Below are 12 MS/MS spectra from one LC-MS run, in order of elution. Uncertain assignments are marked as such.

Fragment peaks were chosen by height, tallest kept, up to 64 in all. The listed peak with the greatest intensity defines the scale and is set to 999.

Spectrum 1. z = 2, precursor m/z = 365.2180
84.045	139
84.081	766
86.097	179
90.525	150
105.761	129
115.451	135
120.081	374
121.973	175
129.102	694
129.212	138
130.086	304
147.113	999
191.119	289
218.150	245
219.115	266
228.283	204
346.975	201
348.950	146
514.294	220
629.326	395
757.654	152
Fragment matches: no ion series assigned
Candidates, best first: unknown
Observed mass: 728.421 Da

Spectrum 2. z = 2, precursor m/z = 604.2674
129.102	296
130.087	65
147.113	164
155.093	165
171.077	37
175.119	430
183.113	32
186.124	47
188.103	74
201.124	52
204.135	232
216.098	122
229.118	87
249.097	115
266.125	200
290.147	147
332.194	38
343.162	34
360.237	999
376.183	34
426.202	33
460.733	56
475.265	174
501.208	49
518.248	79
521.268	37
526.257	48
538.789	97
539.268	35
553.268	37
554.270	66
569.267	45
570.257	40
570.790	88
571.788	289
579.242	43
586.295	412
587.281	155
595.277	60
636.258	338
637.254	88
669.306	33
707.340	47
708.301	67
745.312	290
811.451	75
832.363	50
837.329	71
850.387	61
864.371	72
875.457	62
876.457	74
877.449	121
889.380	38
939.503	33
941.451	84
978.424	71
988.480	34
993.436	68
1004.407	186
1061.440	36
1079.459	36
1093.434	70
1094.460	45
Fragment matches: no ion series assigned
Candidates, best first: none found
Observed mass: 1206.520 Da

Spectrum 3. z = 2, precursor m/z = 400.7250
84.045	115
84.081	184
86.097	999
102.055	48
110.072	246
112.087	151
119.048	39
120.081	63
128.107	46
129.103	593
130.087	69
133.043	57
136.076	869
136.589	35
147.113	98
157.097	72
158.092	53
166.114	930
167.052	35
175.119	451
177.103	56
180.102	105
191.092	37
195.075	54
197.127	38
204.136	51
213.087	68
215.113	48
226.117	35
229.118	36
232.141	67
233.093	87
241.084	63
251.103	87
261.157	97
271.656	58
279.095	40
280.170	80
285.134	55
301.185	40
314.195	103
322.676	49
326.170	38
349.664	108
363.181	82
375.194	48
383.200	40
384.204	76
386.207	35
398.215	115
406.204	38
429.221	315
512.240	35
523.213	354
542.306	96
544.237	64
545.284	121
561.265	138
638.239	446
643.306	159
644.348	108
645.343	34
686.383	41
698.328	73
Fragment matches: 84.081 -> imm. K-17, 110.072 -> imm. H, 120.081 -> imm. F, 129.103 -> a2, 130.087 -> y1-17, 147.113 -> y1, 157.097 -> b2, 261.157 -> y2, 322.676 -> y5^2, 398.215 -> y3, 545.284 -> y4, 644.348 -> y5
Candidates, best first:
1. GVVFHNK (confidence 70%)
Observed mass: 799.435 Da

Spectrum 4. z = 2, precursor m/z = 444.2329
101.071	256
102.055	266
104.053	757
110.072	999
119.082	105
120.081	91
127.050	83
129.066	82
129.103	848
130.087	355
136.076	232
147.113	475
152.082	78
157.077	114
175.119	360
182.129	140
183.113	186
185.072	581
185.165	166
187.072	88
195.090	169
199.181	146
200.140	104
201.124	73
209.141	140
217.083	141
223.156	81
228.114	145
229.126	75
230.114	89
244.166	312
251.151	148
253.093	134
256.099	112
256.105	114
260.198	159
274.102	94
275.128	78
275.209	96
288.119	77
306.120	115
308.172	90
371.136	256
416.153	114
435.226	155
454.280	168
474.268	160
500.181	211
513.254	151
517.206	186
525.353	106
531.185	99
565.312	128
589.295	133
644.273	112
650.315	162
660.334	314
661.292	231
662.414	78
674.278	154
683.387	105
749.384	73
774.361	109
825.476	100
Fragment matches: 101.071 -> a1, 102.055 -> imm. E, 175.119 -> y1, 200.140 -> a2, 229.126 -> y4-17^2, 435.226 -> prec-18^2, 474.268 -> y4, 589.295 -> y5, 660.334 -> y6
Candidates, best first:
1. QVADEAVR (confidence 80%)
Observed mass: 886.451 Da

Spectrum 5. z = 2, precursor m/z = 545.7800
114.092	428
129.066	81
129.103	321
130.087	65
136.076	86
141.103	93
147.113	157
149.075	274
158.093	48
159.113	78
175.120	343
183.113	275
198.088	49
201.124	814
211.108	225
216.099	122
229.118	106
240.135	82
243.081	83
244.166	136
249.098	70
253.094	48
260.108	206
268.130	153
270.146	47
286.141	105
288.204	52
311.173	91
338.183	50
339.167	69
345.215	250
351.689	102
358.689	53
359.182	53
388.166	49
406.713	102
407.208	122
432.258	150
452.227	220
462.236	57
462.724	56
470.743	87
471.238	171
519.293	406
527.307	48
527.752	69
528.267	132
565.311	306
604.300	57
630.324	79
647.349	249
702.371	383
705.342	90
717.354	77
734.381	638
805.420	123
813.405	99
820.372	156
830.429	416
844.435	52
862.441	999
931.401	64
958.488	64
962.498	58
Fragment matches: 129.066 -> internal GA, 158.093 -> y1-17, 175.120 -> y1, 198.088 -> internal SQ-18, 201.124 -> a2, 211.108 -> b2-18, 216.099 -> internal SQ, 229.118 -> b2, 268.130 -> b3-18, 286.141 -> b3, 288.204 -> y2, 339.167 -> b4-18, 358.689 -> y7-18^2, 359.182 -> y7-17^2, 432.258 -> y4, 519.293 -> y5, 630.324 -> y6-17, 647.349 -> y6, 717.354 -> y7-17, 734.381 -> y7, 805.420 -> y8, 844.435 -> y9-18, 862.441 -> y9
Candidates, best first:
1. EVGASQSGSIR (confidence 99%)
Formula: C43H75N15O18; Bond coverage: 8 of 10; Observed mass: 1089.545 Da; Stretches of unproven order: E1-V2, G8-S9
Apparently also in the isolation window: MQQHINYR/2 at m/z 545.27, with 260.108 -> b2, 338.183 -> y2, 388.166 -> b3, 452.227 -> y3, 565.311 -> y4, 702.371 -> y5, 830.429 -> y6, 958.488 -> y7

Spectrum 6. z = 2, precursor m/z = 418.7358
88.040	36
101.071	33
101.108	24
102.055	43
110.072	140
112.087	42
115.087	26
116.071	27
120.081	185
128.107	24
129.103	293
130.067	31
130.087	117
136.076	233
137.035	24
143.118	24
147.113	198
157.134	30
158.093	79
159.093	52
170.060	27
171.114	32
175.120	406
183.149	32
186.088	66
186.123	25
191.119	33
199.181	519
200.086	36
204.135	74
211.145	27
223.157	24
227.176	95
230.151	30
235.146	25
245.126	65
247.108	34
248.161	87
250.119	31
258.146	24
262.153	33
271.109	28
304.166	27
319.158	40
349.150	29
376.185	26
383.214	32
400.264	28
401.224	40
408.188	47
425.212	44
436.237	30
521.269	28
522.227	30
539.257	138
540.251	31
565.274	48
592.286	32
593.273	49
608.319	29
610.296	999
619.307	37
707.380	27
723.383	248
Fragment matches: 112.087 -> imm. R-17, 136.076 -> imm. Y, 158.093 -> y1-17, 175.120 -> y1, 186.088 -> internal AN, 199.181 -> a2, 227.176 -> b2, 245.126 -> y2-17, 262.153 -> y2, 349.150 -> internal ANY, 408.188 -> y3-17, 425.212 -> y3, 522.227 -> y4-17, 539.257 -> y4, 592.286 -> y5-18, 593.273 -> y5-17, 610.296 -> y5, 723.383 -> y6
Candidates, best first:
1. IIANYSR (confidence 95%)
Formula: C37H61N11O11; Bond coverage: 6 of 6; Observed mass: 835.457 Da; Stretches of unproven order: none

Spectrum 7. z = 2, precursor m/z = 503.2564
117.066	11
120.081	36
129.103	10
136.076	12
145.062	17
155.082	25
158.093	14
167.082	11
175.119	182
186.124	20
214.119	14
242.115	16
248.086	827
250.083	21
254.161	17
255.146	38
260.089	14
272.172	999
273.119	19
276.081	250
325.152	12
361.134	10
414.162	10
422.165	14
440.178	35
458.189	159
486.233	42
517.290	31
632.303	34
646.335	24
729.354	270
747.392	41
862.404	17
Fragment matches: no ion series assigned
Candidates, best first: no peptide assigned
Observed mass: 1004.498 Da

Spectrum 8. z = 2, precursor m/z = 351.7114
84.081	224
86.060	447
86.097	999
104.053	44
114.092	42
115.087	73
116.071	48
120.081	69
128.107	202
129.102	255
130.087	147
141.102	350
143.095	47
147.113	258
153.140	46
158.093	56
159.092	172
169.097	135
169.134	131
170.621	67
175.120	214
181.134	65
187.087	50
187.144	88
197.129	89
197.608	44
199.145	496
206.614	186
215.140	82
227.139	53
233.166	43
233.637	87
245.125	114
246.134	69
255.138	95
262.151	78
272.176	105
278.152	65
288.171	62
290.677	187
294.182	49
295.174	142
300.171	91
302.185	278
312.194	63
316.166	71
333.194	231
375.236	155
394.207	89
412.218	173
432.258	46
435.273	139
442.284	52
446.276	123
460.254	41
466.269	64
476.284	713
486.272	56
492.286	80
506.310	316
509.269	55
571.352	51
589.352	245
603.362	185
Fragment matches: no ion series assigned
Candidates, best first: unknown
Observed mass: 701.408 Da

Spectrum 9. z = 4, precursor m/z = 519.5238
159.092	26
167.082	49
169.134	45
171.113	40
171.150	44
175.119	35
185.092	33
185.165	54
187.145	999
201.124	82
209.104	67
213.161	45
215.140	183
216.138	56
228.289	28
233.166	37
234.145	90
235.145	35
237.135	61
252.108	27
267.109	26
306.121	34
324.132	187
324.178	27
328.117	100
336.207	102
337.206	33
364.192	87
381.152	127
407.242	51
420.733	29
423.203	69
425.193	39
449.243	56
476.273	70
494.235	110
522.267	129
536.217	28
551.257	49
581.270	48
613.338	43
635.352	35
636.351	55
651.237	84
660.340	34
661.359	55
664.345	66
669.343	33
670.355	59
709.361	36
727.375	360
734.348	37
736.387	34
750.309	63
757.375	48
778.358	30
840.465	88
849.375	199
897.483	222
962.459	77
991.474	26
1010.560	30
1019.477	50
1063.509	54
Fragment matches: no ion series assigned
Candidates, best first: none found
Observed mass: 2074.066 Da
Some peaks fit a peptide that may have been co-isolated: TLVVHADPDDLGLGGHELSK/4 at m/z 519.02, with 215.140 -> b2, 234.145 -> y2, 476.273 -> y4, 670.355 -> y6, 727.375 -> y7, 897.483 -> y9, 1010.560 -> y10, 1063.509 -> b10

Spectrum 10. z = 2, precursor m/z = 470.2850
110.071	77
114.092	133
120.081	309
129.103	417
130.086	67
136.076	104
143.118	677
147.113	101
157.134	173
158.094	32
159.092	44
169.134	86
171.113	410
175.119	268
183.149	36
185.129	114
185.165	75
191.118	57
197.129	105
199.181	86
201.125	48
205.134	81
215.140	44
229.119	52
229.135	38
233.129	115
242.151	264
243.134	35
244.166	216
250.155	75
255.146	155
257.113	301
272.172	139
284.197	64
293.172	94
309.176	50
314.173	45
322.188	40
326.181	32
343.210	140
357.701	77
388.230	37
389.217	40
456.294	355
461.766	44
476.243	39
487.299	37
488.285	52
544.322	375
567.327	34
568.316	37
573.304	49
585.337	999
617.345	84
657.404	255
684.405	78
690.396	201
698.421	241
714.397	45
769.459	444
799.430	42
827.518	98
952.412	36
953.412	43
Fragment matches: 143.118 -> a2, 157.134 -> internal IA-28, 158.094 -> y1-17, 171.113 -> b2, 175.119 -> y1, 185.129 -> internal IA, 215.140 -> internal LE-28, 242.151 -> b3, 243.134 -> internal LE, 255.146 -> y2-17, 272.172 -> y2, 293.172 -> y5^2, 314.173 -> internal ALE, 326.181 -> y3-17, 343.210 -> y3, 456.294 -> y4, 567.327 -> y5-18, 585.337 -> y5, 698.421 -> y6, 769.459 -> y7
Candidates, best first:
1. GIALELAPR (confidence 99%)
Formula: C42H74N12O12; Bond coverage: 7 of 8; Observed mass: 938.555 Da; Stretches of unproven order: G1-I2

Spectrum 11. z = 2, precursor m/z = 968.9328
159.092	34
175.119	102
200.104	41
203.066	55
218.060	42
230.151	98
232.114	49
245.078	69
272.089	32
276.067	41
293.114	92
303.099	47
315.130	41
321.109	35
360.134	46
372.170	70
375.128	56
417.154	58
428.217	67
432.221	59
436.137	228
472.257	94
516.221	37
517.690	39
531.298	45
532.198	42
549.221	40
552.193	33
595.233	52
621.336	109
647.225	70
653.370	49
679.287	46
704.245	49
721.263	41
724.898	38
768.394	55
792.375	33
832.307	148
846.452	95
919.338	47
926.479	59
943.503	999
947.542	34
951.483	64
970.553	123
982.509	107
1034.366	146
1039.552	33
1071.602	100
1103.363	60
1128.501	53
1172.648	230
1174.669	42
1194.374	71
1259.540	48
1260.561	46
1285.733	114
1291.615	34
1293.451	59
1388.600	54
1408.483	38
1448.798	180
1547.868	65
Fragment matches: no ion series assigned
Candidates, best first: no reliable match
Observed mass: 1935.851 Da

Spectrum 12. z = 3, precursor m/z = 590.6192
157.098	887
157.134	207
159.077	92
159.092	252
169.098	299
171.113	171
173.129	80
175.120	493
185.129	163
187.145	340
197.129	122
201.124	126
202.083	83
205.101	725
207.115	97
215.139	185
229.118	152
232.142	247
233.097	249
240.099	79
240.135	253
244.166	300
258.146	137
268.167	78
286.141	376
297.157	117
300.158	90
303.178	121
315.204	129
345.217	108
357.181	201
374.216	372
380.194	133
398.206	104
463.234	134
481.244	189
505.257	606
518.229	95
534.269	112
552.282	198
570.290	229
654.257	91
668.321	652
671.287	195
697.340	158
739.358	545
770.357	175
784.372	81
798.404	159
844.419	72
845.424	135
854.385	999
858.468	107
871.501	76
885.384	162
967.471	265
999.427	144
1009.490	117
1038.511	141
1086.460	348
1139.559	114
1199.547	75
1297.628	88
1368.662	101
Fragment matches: no ion series assigned
Candidates, best first: unidentified
Observed mass: 1768.836 Da
Some peaks fit a peptide that may have been co-isolated: TMPAAGTTAIDAYMAQR/3 at m/z 590.29, with 175.120 -> y1, 233.097 -> b2, 303.178 -> y2, 374.216 -> y3, 505.257 -> y4, 668.321 -> y5, 739.358 -> y6, 854.385 -> y7, 967.471 -> y8, 1038.511 -> y9, 1139.559 -> y10, 1297.628 -> y12, 1368.662 -> y13

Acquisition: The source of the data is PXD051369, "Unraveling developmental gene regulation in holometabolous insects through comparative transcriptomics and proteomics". Species of origin: Bombyx mori. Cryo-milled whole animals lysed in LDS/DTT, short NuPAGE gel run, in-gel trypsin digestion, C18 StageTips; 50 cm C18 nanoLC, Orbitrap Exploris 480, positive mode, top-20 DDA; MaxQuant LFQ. Sample conditions: material: whole animal; time: pupa, day 3 post-pupation; stage: pupa. Proteolysis was carried out with trypsin. Acquired on Orbitrap Exploris 480 with HCD.